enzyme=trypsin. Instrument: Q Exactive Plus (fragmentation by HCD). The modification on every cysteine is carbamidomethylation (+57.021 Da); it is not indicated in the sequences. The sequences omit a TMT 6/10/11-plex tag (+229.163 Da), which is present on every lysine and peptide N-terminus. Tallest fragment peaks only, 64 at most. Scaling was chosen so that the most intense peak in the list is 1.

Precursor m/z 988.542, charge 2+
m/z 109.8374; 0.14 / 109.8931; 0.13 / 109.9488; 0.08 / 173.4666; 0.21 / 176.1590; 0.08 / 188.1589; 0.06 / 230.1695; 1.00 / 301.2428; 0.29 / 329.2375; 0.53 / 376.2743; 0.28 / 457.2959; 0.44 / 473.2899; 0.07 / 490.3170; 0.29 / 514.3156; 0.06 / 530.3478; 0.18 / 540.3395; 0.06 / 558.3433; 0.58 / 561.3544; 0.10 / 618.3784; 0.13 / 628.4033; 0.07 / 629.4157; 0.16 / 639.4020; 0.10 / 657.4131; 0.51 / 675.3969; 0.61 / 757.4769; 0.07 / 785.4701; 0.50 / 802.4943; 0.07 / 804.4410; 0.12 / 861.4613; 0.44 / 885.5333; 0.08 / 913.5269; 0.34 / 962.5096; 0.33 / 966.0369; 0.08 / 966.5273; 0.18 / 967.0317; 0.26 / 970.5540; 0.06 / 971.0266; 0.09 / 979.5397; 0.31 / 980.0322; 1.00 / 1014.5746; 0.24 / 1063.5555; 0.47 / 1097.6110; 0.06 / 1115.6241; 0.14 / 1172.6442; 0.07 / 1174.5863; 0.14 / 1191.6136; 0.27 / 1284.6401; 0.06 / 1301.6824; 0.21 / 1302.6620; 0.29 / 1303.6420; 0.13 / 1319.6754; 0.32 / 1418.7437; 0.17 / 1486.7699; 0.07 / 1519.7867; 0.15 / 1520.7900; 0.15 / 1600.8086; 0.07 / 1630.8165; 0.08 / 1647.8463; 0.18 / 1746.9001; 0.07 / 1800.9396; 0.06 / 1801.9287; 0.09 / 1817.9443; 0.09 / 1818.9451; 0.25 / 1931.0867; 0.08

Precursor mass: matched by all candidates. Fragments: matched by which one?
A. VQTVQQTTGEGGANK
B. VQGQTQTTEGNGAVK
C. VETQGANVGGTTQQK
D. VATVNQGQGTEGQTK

Candidate A, VQTVQQTTGEGGANK.

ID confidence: 0.99
Annotated peaks: whole tag at 230.1695; a1 at 301.2428; b1 at 329.2375; y1 at 376.2743; b2 at 457.2959; y2-NH3 at 473.2899; y2 at 490.3170; a3 at 530.3478; b3 at 558.3433; y3 at 561.3544; y4 at 618.3784; a4 at 629.4157; b4-H2O at 639.4020; b4 at 657.4131; y5 at 675.3969; a5 at 757.4769; b5 at 785.4701; y6 at 804.4410; y7 at 861.4613; a6 at 885.5333; b6 at 913.5269; y8 at 962.5096; parent-H2O²⁺ at 979.5397; parent-NH3²⁺ at 980.0322; b7 at 1014.5746; y9 at 1063.5555; b8-H2O at 1097.6110; b8 at 1115.6241; b9 at 1172.6442; y10-NH3 at 1174.5863; y10 at 1191.6136; b10 at 1301.6824; y11 at 1319.6754; y12 at 1418.7437; b13 at 1486.7699; y13 at 1519.7867; y13 13C at 1520.7900; b14 at 1600.8086; y14-NH3 at 1630.8165; y14 at 1647.8463